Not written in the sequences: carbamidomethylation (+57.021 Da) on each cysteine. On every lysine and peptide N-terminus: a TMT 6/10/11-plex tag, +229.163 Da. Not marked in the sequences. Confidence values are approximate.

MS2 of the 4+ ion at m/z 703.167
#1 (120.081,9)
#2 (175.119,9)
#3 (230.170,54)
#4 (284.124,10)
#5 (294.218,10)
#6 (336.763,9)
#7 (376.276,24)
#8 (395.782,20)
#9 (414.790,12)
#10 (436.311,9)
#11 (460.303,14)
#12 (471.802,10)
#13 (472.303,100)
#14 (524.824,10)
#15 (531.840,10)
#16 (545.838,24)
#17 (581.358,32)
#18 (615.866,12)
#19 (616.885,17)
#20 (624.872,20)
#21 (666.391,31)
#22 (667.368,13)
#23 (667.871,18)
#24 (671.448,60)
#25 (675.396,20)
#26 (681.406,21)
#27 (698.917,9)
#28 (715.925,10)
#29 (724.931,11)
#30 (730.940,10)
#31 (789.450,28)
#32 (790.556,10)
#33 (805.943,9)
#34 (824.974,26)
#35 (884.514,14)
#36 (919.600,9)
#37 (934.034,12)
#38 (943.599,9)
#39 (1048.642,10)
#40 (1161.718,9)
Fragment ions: 120.081: Imm-F, 230.170: whole tag, 294.218: b1++, 376.276: y1, 395.782: y3++, 414.790: b3++, 460.303: y4++, 472.303: b4++, 524.824: y5++, 545.838: b5++, 581.358: b6++, 615.866: b7-H2O++, 616.885: y7++, 624.872: b7++, 666.391: b8-H2O++, 675.396: b8++, 681.406: y8++, 698.917: precursor-NH3++++, 715.925: b9-H2O++, 724.931: b9++, 730.940: y9++, 789.450: b10++, 790.556: y3, 824.974: b11++, 919.600: y4, 934.034: y13++, 943.599: b4, 1048.642: y5
Possible sequences:
1. KLQDFASTVEALEEGKK - very high, 99%
Chemical formula: C115[13C]16H217N25[15N]4O37; Monoisotopic mass: 2808.6408 Da; Source protein: Myosin-11 (MYH11, P35749); Position in protein: 1379-1395; Taxon: Homo sapiens; Measured neutral mass: 2808.639 Da; Residues whose order the peaks leave open: L2-Q3, G15-K16

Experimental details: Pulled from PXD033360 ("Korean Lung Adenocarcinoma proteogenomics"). Source organism: Homo sapiens. Sample details: material: lung tissue; clinical group: never-smoker lung adenocarcinoma without EGFR or ALK alteration; extract: tryptic peptides, high-pH reversed-phase fraction, global proteome; fraction: 9. The protease here was trypsin. Recorded with HCD fragmentation (instrument: Q Exactive).